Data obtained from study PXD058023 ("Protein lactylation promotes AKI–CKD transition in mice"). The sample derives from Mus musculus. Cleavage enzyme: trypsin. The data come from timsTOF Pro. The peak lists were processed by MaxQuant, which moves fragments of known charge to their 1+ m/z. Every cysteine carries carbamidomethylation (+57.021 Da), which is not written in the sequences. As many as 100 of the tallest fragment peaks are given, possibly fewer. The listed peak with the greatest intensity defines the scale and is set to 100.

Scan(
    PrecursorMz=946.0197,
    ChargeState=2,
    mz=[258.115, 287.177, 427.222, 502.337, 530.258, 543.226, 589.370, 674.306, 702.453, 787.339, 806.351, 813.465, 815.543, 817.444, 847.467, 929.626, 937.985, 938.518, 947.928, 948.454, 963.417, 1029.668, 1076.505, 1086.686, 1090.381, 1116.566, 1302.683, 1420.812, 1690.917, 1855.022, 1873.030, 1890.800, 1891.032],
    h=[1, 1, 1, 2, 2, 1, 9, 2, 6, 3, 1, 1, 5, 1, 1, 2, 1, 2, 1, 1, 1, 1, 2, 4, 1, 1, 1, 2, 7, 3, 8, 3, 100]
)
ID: SLGGGTGSGMGTLLISK(hib)IR
Estimated probability: 90%
Elemental formula: C80H143N23O27S
Order not fixed by the main ion series: S1-L2, G4-G7, S8-G9, K17-R19
Peak assignments:
y3	502.337
b7	530.258
y4	589.370
b9	674.306
y5	702.453
b10-18	787.339
y6	815.543
y16^2+	817.444
b12	963.417
y8	1029.668
b13	1076.505
y9	1086.686
b15	1302.683
y17	1690.917
p	1891.032